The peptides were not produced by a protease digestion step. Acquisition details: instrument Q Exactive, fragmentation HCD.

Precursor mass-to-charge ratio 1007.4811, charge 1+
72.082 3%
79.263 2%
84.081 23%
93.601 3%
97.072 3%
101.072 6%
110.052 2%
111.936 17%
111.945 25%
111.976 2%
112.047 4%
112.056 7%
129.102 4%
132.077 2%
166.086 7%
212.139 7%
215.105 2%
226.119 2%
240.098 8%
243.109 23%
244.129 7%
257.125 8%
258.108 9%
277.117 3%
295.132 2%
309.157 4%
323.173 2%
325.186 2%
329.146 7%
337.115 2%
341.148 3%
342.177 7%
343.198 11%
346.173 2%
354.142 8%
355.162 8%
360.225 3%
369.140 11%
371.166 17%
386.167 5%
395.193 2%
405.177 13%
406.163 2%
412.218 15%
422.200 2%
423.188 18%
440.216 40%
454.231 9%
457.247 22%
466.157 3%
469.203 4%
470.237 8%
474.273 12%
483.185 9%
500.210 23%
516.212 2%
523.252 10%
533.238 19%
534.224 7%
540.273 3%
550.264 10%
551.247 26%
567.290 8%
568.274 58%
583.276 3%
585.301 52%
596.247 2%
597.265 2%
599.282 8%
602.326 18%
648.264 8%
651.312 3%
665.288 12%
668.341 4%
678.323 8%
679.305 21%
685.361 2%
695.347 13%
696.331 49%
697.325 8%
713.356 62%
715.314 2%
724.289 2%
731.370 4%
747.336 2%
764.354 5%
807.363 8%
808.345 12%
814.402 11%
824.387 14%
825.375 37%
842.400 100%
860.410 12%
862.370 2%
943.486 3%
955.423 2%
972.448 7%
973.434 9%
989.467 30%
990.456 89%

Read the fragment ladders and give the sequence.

Given a precursor m/z of 1007.4811 and a charge of 1+, the neutral mass equals 1006.474 Da.

y ladder, starting at 19.018 for water plus a proton, read from the C-terminus:
y1 166.086: +147.068 = F
y2 295.132: +129.046 = E
y3 423.188: +128.056 = Q
y4 551.247: +128.059 = Q
y5 665.288: +114.041 = N
y6 764.354: +99.066 = V
Subtract the last y ion from the whole peptide (MH+): 243.13 = a gap that may be D + K, or R + S (this step gives no order)

Start at 1.007 (a proton) and follow the b series from the N-terminus:
b2 244.129: +243.122 = a gap that may be D + K, or R + S (this step gives no order)
b3 343.198: +99.069 = V
b5 585.301: +242.103 = a gap that may be N + Q (this step gives no order)
b6 713.356: +128.055 = Q
b7 842.400: +129.044 = E
Mass difference, last b ion to MH+ minus H2O: 147.07 = F

The steps fix [gap 243.122]VNQQEF, where a mass stands for residues that they leave open.

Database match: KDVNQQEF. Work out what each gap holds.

Gap 243.122 -> KD (243.122)
Its calculated mass is 1006.472 Da, and the precursor gives 1006.474.

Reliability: 99%
Matched peaks:
72.082 V immonium
84.081 K-NH3 immonium
101.072 Q immonium
166.086 y1
215.105 int(DV)
240.098 int(QE-H2O)
243.109 int(NQ)
244.129 b2
257.125 int(QQ)
258.108 int(QE)
277.117 y2-H2O
295.132 y2
329.146 int(DVN)
342.177 int(VNQ)
343.198 b3
371.166 int(NQQ)
386.167 int(QQE)
405.177 y3-H2O
423.188 y3
440.216 b4-NH3
470.237 int(VNQQ)
500.210 int(NQQE)
533.238 y4-H2O
534.224 y4-NH3
551.247 y4
567.290 b5-H2O
568.274 b5-NH3
585.301 b5
648.264 y5-NH3
665.288 y5
685.361 a6
695.347 b6-H2O
696.331 b6-NH3
713.356 b6
747.336 y6-NH3
764.354 y6
814.402 a7
824.387 b7-H2O
825.375 b7-NH3
842.400 b7
989.467 precursor-H2O
990.456 precursor-NH3